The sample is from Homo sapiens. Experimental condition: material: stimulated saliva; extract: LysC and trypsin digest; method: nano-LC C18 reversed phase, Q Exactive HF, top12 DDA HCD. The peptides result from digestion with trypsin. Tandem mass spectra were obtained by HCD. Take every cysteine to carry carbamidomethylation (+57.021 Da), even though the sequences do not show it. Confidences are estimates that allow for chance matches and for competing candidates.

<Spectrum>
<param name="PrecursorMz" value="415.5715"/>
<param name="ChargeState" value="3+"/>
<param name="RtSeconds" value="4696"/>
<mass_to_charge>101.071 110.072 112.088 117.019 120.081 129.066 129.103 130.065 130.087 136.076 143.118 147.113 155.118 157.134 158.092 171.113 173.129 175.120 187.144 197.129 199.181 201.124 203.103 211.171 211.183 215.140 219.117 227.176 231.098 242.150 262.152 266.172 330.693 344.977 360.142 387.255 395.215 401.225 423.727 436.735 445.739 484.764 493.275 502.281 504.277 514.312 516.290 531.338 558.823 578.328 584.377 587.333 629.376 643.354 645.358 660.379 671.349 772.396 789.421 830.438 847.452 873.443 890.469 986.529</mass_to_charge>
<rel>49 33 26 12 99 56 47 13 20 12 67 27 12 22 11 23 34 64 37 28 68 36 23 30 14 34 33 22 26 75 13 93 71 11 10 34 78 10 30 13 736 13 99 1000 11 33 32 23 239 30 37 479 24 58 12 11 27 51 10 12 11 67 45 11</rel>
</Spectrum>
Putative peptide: AGLLTEEIRSR (prob. 99%)
PTMs: none | Formula: C52H93N17O18 | Theoretical neutral mass: 1243.6884 Da | Backbone bonds with an ion: 9 of 10 | Measured neutral mass: 1243.693 Da | Order not fixed by the main ion series: I8-R9
Peak labels: 502.281 y8++; 445.739 y7++; 587.333 y10++; 558.823 y9++; 493.275 y8-H2O++; 266.172 y4++; 395.215 y6++; 242.150 b3; 330.693 y5++; 199.181 int. LL-CO; 873.443 y7-NH3; 143.118 int. GL-CO; 175.120 y1; 643.354 y5-NH3; 129.066 b2; 772.396 y6-NH3; 101.071 a2; 890.469 y7; 187.144 int. LT-CO; 215.140 int. LT; 514.312 y4-NH3; 578.328 y10-H2O++; 197.129 int. LT-H2O; 231.098 int. TE; 112.088 imm(R-NH3); 203.103 int. TE-CO; 171.113 int. GL; 531.338 y4; 227.176 int. LL; 262.152 y2; 436.735 y7-H2O++; 660.379 y5; 158.092 y1-NH3; 986.529 y8-NH3; 401.225 y3-NH3; 789.421 y6; 360.142 int. TEE